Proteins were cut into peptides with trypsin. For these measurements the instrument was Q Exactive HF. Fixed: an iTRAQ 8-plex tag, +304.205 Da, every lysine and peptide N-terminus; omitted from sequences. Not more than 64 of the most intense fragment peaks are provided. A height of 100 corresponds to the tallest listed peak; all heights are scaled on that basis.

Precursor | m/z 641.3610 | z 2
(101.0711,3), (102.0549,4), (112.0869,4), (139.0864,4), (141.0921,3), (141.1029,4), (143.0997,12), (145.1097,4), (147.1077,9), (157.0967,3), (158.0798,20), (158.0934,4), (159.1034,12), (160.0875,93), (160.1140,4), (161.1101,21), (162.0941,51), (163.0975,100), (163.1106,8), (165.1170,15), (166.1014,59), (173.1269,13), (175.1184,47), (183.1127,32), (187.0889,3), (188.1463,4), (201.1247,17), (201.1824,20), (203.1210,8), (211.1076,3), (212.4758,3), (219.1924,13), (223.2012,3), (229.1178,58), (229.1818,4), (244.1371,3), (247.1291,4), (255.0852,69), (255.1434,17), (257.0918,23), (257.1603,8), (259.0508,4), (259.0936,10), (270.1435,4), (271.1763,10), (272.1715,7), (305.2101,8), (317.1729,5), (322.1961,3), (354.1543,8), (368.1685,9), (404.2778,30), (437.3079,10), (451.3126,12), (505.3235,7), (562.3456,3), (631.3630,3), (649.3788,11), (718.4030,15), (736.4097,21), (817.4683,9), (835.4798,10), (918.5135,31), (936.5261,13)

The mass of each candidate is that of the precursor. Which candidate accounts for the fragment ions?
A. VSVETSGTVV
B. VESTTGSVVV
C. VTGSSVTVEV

C
b and y ions matched in the spectrum: 1 for A, 1 for B and 8 for C.

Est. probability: 99%
Peak identities:
mz,ion
102.0549,E immonium
229.1178,y2-H2O
247.1291,y2
305.2101,tag ion
404.2778,b1
505.3235,b2
562.3456,b3
631.3630,b4-H2O
649.3788,b4
718.4030,b5-H2O
736.4097,b5
817.4683,b6-H2O
835.4798,b6
918.5135,b7-H2O
936.5261,b7